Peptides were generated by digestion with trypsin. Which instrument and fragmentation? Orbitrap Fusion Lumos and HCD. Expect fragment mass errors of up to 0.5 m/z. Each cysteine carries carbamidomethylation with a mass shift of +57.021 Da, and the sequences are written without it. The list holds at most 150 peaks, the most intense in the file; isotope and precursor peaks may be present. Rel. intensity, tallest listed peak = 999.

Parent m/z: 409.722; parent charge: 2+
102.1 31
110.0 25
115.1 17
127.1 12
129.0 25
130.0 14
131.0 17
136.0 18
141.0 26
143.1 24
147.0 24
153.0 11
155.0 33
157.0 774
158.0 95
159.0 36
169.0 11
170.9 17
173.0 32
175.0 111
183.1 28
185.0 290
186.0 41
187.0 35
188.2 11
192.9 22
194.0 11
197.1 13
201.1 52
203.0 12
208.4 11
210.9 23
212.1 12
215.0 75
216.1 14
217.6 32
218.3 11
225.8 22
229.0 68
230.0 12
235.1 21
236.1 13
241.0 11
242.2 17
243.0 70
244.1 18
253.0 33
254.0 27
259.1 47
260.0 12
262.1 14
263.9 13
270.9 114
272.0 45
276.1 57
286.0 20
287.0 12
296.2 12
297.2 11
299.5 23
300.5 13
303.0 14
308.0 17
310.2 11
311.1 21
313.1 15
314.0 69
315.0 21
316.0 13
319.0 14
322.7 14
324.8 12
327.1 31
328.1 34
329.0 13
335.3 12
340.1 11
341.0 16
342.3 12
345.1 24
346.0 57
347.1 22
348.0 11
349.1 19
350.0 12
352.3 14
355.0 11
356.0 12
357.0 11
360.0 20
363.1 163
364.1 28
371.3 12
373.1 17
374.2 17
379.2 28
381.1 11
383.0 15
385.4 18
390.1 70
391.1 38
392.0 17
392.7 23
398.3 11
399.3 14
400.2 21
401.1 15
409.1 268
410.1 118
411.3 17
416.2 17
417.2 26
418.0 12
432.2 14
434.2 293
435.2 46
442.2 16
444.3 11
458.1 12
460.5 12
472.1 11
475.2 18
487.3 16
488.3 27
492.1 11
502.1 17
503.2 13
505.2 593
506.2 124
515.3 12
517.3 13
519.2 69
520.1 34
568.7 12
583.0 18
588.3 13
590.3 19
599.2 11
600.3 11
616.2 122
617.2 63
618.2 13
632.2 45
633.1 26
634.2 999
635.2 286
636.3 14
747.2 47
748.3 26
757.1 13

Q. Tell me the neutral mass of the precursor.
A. 817.429 Da [(m/z − 1.00728) × 2].

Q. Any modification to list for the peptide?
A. No modification to report.

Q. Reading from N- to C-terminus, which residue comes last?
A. Arginine, symbol R.

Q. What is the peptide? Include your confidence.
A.
1) AIEDKSR, probability 0.98

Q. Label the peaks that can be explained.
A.
- 175.0: y1
- 390.1: y3
- 505.2: y4
- 634.2: y5
- 747.2: y6
- 185.0: b2
- 314.0: b3
- 616.2: y5-H2O
- 157.0: a2
- 286.0: a3
- 506.2: y4 isotope
- 635.2: y5 isotope
- 748.3: y6 isotope

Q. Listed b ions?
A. b2 and b3.

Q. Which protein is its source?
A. Desmoplakin (DSP, P15924), residues 1688 to 1694.